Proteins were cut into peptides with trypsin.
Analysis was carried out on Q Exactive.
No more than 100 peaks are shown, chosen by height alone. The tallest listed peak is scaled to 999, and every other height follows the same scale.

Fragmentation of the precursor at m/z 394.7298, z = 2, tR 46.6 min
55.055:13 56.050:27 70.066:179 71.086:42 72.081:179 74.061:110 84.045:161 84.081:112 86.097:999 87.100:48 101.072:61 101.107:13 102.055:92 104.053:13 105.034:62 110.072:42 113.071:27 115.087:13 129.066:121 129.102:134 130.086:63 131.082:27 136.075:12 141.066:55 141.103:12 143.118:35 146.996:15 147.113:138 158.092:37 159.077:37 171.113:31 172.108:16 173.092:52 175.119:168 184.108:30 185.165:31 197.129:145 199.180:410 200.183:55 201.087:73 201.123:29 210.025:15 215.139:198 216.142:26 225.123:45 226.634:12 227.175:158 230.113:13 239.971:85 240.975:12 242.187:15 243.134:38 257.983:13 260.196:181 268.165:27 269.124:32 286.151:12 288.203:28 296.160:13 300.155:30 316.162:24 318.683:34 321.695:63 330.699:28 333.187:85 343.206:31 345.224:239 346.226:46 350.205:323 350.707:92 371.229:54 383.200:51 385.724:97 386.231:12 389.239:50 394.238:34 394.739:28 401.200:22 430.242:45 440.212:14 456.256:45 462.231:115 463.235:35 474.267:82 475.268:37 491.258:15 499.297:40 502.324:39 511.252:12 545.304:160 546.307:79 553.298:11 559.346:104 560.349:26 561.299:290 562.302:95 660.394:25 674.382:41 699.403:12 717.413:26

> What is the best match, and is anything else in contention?
  AGTGIELK, 0.99

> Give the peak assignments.
m/z 86.097: Imm-L/I
m/z 350.205: y7-H2O^2
m/z 260.196: y2
m/z 84.045: Imm-E-H2O
m/z 147.113: y1
m/z 129.102: y1-H2O
m/z 129.066: b2
m/z 84.081: Imm-K-NH3
m/z 74.061: Imm-T
m/z 559.346: y5
m/z 385.724: parent-H2O^2
m/z 102.055: Imm-E
m/z 350.707: y7-H2O^2 13C
m/z 130.086: y1-NH3
m/z 321.695: y6-H2O^2
m/z 101.072: a2
m/z 371.229: y3-H2O
m/z 389.239: y3
m/z 87.100: Imm-L/I 13C
m/z 502.324: y4
m/z 269.124: b4-H2O
m/z 300.155: int GIE
m/z 330.699: y6^2
m/z 560.349: y5 13C
m/z 717.413: y7
m/z 660.394: y6
m/z 401.200: int TGIE
m/z 242.187: y2-H2O
m/z 230.113: b3
m/z 101.107: Imm-K
m/z 699.403: y7-H2O
m/z 511.252: b6-H2O

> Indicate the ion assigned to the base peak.
m/z 86.097 corresponds to Imm-L/I, i.e. the immonium ion of leucine or isoleucine.

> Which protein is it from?
Methionine aminopeptidase (map, Q9HXY1), residues 188 to 195.

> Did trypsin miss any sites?
It has none.

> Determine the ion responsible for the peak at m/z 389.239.
The ion at m/z 389.239 is y3, corresponding to the last 3 residues (ELK), charge 1+.